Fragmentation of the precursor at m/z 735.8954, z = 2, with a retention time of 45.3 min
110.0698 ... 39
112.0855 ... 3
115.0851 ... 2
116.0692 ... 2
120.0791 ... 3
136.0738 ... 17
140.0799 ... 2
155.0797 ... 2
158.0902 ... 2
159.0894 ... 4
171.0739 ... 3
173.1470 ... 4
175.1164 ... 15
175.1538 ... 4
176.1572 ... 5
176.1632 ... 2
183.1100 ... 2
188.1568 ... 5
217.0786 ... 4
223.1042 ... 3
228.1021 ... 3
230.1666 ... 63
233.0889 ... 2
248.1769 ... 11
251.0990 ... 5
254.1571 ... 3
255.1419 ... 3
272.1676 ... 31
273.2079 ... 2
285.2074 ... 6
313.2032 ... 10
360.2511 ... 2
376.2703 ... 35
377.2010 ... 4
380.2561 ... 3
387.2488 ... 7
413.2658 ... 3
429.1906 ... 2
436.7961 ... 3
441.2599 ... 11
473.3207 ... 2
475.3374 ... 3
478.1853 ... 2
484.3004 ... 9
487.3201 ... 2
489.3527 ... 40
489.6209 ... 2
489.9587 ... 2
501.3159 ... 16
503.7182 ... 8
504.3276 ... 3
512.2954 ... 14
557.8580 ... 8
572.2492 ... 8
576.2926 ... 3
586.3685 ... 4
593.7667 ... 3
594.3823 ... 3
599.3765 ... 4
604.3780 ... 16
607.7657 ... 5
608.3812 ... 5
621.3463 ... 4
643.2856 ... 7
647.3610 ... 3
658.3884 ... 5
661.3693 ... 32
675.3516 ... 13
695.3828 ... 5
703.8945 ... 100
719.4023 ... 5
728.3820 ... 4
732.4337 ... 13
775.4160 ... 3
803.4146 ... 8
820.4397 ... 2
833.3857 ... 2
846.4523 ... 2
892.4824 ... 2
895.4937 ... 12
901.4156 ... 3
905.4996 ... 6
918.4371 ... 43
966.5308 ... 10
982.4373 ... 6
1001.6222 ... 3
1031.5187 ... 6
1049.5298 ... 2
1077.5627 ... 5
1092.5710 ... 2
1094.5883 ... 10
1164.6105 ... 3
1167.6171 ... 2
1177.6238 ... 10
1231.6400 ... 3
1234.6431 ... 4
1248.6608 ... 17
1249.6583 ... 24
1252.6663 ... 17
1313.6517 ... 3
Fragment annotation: 376.2703 = y1, 489.3527 = y2, 604.3780 = y3, 732.4337 = y4, 895.4937 = y5, 966.5308 = y6, 1094.5883 = y7, 377.2010 = b1, 576.2926 = b3, 982.4373 = b6, 586.3685 = y3-18, 1077.5627 = y7-17, 441.2599 = b2-64, 512.2954 = b3-64, 675.3516 = b4-64, 803.4146 = b5-64, 918.4371 = b6-64, 1031.5187 = b7-64, 703.8945 = precursor-64^2, 136.0738 = imm(Y), 230.1666 = tag ion
Proposed peptide: [+229.1629]-M[+15.9949]QAYQDIK[+229.1629] (99%)
Modifications: a TMT 6/10/11-plex tag on the N-terminus, oxidation on M1 and a TMT 6/10/11-plex tag on K8; Calculated mass: 1469.7954 Da; Error: -13.0 ppm; Share of listed intensity explained: 48%; Cleavages seen: 7 of 7; Order taken from the database: none

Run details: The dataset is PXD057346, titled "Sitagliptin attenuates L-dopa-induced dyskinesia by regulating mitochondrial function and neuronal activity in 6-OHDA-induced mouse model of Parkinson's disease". Taxon: Mus musculus. Experimental condition: run type: fraction series; material: striatum; mixed conditions: vehicle + L-dopa and sitagliptin + L-dopa; fraction: fraction 01. The proteins were cleaved with trypsin. MS instrument: Orbitrap Exploris 240 | fragmentation: HCD.